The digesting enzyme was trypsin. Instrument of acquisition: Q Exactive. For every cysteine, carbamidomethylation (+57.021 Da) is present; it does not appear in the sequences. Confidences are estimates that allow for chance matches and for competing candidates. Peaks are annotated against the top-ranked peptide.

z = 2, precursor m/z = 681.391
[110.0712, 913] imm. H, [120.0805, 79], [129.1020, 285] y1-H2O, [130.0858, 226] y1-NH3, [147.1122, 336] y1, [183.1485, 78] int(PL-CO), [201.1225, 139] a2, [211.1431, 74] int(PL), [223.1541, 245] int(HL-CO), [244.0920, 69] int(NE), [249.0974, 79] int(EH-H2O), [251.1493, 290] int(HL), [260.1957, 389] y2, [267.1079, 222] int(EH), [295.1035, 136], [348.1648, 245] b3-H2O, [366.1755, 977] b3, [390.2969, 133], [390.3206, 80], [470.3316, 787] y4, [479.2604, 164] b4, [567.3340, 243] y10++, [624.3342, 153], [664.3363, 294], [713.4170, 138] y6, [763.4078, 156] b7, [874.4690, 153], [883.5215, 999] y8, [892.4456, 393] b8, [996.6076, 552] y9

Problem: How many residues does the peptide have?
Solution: Residue count: 12.

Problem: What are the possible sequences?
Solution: VEHLGLNEPLLK
Assignment confidence: 99%
Other possibilities: none

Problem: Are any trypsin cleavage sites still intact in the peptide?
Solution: Zero missed sites.